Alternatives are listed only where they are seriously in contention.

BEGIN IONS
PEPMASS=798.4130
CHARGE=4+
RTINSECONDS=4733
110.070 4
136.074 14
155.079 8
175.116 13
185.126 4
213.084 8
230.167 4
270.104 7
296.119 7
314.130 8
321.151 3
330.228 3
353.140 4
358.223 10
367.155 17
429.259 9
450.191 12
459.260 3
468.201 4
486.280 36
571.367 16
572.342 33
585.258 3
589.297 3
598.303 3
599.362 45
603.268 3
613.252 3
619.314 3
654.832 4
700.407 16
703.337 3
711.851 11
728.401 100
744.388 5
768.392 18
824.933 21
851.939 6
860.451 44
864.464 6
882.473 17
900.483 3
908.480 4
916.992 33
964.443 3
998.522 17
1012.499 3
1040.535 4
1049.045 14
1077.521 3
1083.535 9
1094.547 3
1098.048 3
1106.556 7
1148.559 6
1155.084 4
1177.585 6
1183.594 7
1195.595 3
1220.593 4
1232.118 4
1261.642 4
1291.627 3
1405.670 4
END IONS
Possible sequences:
1. (tmt)-QAGIEPGPDTYLALLNAHAERGDIGQVR (prob. 0.99)
Mods: a TMT 6/10/11-plex tag on the N-terminus; Elemental formula: C136[13C]4H225N40[15N]O44; Calculated mass: 3189.6734 Da; Precursor mass error: -15.8 ppm; Explained intensity: 94%; Cleavages seen: 22 of 27; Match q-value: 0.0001; Observed mass: 3189.623 Da
Fragment ions:
175.116: y(1) +R
459.260: y(4) +GQV
572.342: y(5) +I
744.388: y(7) +GD
900.483: y(8) +R
619.314: y(11)^2 +HAE
654.832: y(12)^2 +A
711.851: y(13)^2 +N
768.392: y(14)^2 +L
824.933: y(15)^2 +L
860.451: y(16)^2 +A
916.992: y(17)^2 +L
998.522: y(18)^2 +Y
1049.045: y(19)^2 +T
1106.556: y(20)^2 +D
1155.084: y(21)^2 +P
1183.594: y(22)^2 +G
1232.118: y(23)^2 +P
358.223: b(1) +(tmt)-Q
429.259: b(2) +A
486.280: b(3) +G
599.362: b(4) +I
728.401: b(5) +E
882.473: b(7) +PG
1094.547: b(9) +PD
1195.595: b(10) +T
1012.499: y(9)-17
1083.535: y(10)-17
1220.593: y(11)-17
1291.627: y(12)-17
1405.670: y(13)-17
703.337: y(13)-17^2
851.939: y(16)-17^2
908.480: y(17)-17^2
1040.535: y(19)-17^2
1098.048: y(20)-17^2
864.464: b(7)-18
1077.521: b(9)-17
1177.585: b(10)-18
330.228: a(1)
571.367: a(4)
700.407: a(5)
155.079: internal PG
185.126: internal LA
213.084: internal PD
270.104: internal GPD
296.119: internal PDT-18
314.130: internal PDT
367.155: internal PGPD
468.201: internal PGPDT
110.070: immonium H
136.074: immonium Y
230.167: cleaved tag

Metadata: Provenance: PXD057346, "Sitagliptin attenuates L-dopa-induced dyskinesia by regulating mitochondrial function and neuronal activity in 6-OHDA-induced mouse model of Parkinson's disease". Sample: Mus musculus. Striatal proteins digested on S-Trap with trypsin/LysC, TMT 11-plex labelled, pooled, high-pH reversed-phase fractionated into 24 fractions; nanoLC on C18 with Orbitrap Exploris 240 plus FAIMS Pro (CV -45/-60), HCD MS/MS. Sample conditions: run type: fraction series; material: striatum; mixed conditions: vehicle + L-dopa and sitagliptin + L-dopa; fraction: fraction 01. Enzymatic digestion was performed using trypsin. Data were collected with HCD fragmentation on Orbitrap Exploris 240.